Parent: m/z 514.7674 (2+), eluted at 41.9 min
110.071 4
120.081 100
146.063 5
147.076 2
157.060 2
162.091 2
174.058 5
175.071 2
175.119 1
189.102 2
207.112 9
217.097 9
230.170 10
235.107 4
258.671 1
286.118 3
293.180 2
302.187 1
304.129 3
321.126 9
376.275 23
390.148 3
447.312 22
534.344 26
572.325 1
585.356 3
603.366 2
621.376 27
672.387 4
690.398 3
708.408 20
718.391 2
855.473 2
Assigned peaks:
m/z 376.28: y1
m/z 447.31: y2
m/z 534.34: y3
m/z 621.38: y4
m/z 708.41: y5
m/z 855.47: y6
m/z 174.06: b1
m/z 321.13: b2
m/z 603.37: y4-H2O
m/z 302.19: y4-H2O^2+
m/z 690.40: y5-H2O
m/z 390.15: b3-H2O
m/z 146.06: a1
m/z 147.08: internal SS-CO
m/z 157.06: internal SS-H2O
m/z 175.07: internal SS
m/z 207.11: internal FS-CO
m/z 217.10: internal FS-H2O
m/z 235.11: internal FS
m/z 120.08: immonium F
m/z 230.17: whole tag
Candidate: (+42.01)-MFSSSAK(+229.16), 99%
Modified residues: acetylation on the N-terminus and a TMT 6/10/11-plex tag on K7; Calculated monoisotopic mass: 1027.5211 Da; Mass error: -0.9 ppm; Explained intensity: 91%; Cleavages seen: 6 of 6; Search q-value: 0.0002; Protein: Small ribosomal subunit protein eS7 (Rps7, P62082); Location: 1-7; Neutral mass: 1027.520 Da; Order not shown by the fragments: none

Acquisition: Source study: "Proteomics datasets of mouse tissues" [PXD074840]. Species of origin: Mus musculus. Peptides were generated by digestion with trypsin. Measured on Orbitrap Exploris 240 (HCD).